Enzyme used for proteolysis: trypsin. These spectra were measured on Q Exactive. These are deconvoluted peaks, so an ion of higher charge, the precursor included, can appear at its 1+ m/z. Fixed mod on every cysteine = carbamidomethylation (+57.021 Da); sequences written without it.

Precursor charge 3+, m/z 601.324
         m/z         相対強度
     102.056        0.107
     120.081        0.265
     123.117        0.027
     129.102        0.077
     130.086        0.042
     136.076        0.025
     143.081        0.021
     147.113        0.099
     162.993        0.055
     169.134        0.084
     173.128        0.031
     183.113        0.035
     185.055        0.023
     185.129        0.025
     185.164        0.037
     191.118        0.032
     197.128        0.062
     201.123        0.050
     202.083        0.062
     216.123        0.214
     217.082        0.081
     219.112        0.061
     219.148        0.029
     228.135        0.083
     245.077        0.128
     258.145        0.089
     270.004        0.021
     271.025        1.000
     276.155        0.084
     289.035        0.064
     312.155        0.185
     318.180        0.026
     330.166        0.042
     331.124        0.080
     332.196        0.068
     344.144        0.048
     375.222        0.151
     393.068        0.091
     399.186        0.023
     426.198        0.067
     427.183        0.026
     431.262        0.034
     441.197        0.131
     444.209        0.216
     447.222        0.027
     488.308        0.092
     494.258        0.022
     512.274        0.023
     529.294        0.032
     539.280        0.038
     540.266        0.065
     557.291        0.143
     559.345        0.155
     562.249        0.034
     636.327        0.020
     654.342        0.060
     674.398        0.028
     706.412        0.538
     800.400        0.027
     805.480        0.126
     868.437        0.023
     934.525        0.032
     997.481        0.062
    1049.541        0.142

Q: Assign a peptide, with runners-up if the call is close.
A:
1. INSELPVDEVFAIVEK - 99%

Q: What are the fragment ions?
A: 102.06 is imm(E) | 120.08 is imm(F) | 129.10 is y1-H2O | 130.09 is y1-NH3 | 147.11 is y1 | 169.13 is internal PV-CO | 185.13 is internal AI | 191.12 is internal FA-CO | 197.13 is internal PV | 202.08 is internal NS | 217.08 is internal SE | 219.11 is internal FA | 228.14 is b2 | 245.08 is internal DE | 258.15 is y2-H2O | 276.16 is y2 | 312.16 is internal PVD | 318.18 is internal VFA | 330.17 is internal SEL | 331.12 is internal NSE | 332.20 is internal FAI | 344.14 is internal VDE | 375.22 is y3 | 426.20 is b4-H2O | 427.18 is b4-NH3 | 431.26 is internal VFAI | 441.20 is internal PVDE | 444.21 is b4 | 447.22 is internal EVFA | 488.31 is y4 | 529.29 is a5 | 539.28 is b5-H2O | 540.27 is b5-NH3 | 557.29 is b5 | 559.35 is y5 | 636.33 is b6-H2O | 654.34 is b6 | 706.41 is y6 | 805.48 is y7 | 868.44 is b8 | 934.53 is y8 | 997.48 is b9 | 1049.54 is y9